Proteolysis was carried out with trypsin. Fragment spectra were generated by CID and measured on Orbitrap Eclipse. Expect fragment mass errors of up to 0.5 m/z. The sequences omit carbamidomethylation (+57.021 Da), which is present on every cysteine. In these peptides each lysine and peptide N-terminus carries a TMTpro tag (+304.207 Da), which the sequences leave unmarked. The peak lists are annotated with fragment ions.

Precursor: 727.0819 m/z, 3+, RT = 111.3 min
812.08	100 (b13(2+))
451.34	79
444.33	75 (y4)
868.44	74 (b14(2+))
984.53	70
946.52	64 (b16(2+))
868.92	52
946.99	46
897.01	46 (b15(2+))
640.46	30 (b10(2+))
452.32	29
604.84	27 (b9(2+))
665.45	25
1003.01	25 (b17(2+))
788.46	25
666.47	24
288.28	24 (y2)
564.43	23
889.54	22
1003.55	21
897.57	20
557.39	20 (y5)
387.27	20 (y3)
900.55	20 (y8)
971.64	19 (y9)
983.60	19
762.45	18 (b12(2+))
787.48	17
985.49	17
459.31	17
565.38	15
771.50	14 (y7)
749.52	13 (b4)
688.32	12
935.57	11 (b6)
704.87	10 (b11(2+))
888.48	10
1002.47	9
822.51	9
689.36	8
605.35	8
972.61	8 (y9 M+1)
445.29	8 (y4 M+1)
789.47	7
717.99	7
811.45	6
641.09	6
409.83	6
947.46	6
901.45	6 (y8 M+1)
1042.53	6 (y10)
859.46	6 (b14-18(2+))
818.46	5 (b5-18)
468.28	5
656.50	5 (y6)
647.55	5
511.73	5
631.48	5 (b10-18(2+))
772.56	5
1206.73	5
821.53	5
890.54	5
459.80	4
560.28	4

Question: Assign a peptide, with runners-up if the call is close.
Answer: FLALSVSDAAEDVIGVIR
Match confidence: 99%

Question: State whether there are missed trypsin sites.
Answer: Zero.

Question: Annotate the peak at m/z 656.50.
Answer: mz=656.50; ion=y6; description=the last 6 residues (VIGVIR), charge 1+

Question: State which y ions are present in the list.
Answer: y2, y3, y4, y5, y6, y7, y8, y9 and y10.

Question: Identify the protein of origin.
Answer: Regulatory protein, LuxR:Response regulator receiver (KY5_4882, A0A291QDL5), residues 107 to 124 (other genes whose proteins hold it: 1).